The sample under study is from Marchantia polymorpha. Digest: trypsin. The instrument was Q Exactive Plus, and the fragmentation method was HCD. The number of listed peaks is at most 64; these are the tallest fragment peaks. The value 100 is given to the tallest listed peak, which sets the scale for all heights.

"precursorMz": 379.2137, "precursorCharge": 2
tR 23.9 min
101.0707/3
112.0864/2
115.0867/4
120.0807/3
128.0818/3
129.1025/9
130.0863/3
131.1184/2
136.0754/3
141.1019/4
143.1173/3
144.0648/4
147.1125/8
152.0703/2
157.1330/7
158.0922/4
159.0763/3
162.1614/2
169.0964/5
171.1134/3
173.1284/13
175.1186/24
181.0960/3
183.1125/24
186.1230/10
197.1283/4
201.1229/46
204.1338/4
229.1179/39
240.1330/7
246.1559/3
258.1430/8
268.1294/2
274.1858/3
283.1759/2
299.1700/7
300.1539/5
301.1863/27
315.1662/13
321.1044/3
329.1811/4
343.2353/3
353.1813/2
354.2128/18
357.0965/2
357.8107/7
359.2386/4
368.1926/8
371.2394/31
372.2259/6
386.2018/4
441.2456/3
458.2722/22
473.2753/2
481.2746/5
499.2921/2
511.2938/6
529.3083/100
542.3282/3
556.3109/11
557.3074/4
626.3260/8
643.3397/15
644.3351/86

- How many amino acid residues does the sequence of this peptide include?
  7 residues.

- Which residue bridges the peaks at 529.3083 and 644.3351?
  The step is 115.0268; aspartate (D) has residue mass 115.0269 and matches it.

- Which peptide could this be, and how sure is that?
  LDASPVR
Certainty: secure

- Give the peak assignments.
  y5 at 529.3083, y6 at 644.3351, a2 at 201.1229, b2 at 229.1179, y3 at 371.2394, y1 at 175.1186, y4 at 458.2722, y3-NH3 at 354.2128, y6-H2O at 626.3260, y5-H2O at 511.2938, b3 at 300.1539, internal PV at 197.1283, y1-NH3 at 158.0922, y2 at 274.1858, internal AS at 159.0763, y4-NH3 at 441.2456, imm(R-NH3) at 112.0864

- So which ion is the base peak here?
  m/z 529.3083 corresponds to y5, i.e. the last 5 residues (ASPVR), charge 1+.

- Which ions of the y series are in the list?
  y1, y2, y3, y4, y5 and y6.

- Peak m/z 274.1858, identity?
  The ion at m/z 274.1858 is y2, corresponding to the last 2 residues (VR), charge 1+.

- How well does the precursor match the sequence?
  From the calculated m/z, 379.2138, an error of -0.2 ppm follows.